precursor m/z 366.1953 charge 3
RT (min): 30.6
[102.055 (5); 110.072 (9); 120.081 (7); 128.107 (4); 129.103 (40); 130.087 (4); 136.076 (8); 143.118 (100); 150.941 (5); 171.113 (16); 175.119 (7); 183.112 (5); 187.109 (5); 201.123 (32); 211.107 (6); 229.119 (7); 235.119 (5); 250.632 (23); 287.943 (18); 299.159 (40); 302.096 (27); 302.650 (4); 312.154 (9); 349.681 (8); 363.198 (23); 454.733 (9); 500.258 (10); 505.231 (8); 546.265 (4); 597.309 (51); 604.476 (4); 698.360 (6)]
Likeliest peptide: GLEVTPHSTR
How sure: very high
Modified residues: none | Cleavages seen: 6 of 9 | Protein match: Trigger factor (tig, A0A3S6QQN0) | Taxon: Liquorilactobacillus hordei | Measured neutral mass: 1095.564 Da | Residues the ladder does not order: G1-L2, E3-V4, S8-T9
Fragment annotation: y(1) at 175.119, y(3) at 363.198, y(4) at 500.258, y(4)(2+) at 250.632, y(5) at 597.309, y(5)(2+) at 299.159, y(6) at 698.360, y(6)(2+) at 349.681, b(2) at 171.113, y(8)-H2O(2+) at 454.733, a(2) at 143.118, internal-VT-H2O at 183.112, internal-VT at 201.123, internal-EV-H2O at 211.107, internal-EV at 229.119, internal-PH at 235.119, imm(E) at 102.055, imm(H) at 110.072

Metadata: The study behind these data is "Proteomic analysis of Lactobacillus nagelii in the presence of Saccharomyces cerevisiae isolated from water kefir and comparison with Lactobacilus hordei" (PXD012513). Recorded for this sample: organism: Liquorilactobacillus hordei; strain: TMW 1.1822; material: whole culture cells; treatment: none (single culture); time: 10 hour; medium: water kefir medium. Protein digestion was performed with trypsin. Instrument = Q Exactive HF; fragmentation = HCD.